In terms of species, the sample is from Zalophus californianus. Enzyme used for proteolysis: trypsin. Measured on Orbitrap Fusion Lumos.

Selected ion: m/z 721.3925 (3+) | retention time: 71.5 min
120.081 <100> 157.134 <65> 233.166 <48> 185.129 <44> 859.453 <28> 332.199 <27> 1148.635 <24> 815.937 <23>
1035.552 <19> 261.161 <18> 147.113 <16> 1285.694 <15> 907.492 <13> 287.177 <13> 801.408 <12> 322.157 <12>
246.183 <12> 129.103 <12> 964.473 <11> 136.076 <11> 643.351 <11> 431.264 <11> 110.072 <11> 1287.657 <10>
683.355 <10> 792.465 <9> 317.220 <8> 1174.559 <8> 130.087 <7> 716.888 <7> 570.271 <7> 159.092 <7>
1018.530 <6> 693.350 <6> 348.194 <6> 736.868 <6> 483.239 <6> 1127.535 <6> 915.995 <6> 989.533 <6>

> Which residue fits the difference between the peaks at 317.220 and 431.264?
The gap comes to 114.044. The residue that fits is asparagine (N), residue mass 114.043.

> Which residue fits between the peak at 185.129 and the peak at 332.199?
Observed difference: 147.070. Matching residue: phenylalanine (F). Residue mass: 147.068.

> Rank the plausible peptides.
1. ALFISPTFHLQDTFLNAVK [99%]

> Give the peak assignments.
y1 147.11
y2 246.18
y3 317.22
y4 431.26
y7 792.47
y8 907.49
y9 1035.55
y10 1148.64
y11 1285.69
y11 2+ 643.35
y12 2+ 716.89
y14 2+ 815.94
y15 2+ 859.45
y16 2+ 916.00
y17 2+ 989.53
b2 185.13
b3 332.20
y1-H2O 129.10
y1-NH3 130.09
y9-NH3 1018.53
b14-NH3 2+ 801.41
a2 157.13
internal-LF-CO 233.17
internal-LF 261.16
internal-FIS 348.19
internal-PTFH 483.24
immonium H 110.07
immonium F 120.08